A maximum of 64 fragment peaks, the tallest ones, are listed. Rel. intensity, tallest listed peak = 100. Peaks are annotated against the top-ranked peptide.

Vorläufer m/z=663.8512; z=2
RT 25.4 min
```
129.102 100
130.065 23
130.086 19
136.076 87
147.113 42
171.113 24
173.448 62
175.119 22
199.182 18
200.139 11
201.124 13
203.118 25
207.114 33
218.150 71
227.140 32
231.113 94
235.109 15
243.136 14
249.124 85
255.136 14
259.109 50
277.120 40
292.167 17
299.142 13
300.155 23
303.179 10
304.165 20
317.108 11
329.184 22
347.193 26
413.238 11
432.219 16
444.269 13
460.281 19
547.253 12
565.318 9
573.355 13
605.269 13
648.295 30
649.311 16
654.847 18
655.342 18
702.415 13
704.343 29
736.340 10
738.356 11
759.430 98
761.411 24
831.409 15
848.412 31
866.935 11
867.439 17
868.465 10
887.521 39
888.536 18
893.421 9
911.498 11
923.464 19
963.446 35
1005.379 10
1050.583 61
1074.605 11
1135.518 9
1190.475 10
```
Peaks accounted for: 147.11 = y1 +K, 218.15 = y2 +A, 347.19 = y3 +E, 460.28 = y4 +L, 573.36 = y5 +L, 702.42 = y6 +E, 759.43 = y7 +G, 887.52 = y8 +K, 444.27 = y8(2+), 1050.58 = y9 +Y, 277.12 = b2 +(+42.01)-AY, 867.44 = b7, 129.10 = y1-H2O, 130.09 = y1-NH3, 200.14 = y2-H2O, 201.12 = y2-NH3, 329.18 = y3-H2O, 259.11 = b2-H2O, 736.34 = b6-H2O, 249.12 = a2, 654.85 = precursor-H2O(2+), 655.34 = precursor-NH3(2+), 243.14 = int EL, 292.17 = int YK, 300.16 = int GEL, 136.08 = imm Y
Top hit: (+42.01)-AYYKGELLEAK [very likely]
PTMs: acetylation on the N-terminus; Precursor mass error: +0.9 ppm; Explained intensity: 54%; Cleavages seen: 9 of 10; Taxon: Fusobacterium nucleatum; Measured neutral mass: 1325.688 Da; Residues whose order the peaks leave open: A1-Y2

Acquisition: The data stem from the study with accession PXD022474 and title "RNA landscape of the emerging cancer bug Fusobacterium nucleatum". The sample comes from Fusobacterium nucleatum subsp. nucleatum ATCC 23726. Sample details: strain: ATCC 23726. The proteins had been digested by trypsin. Which instrument and fragmentation? Orbitrap Fusion and HCD.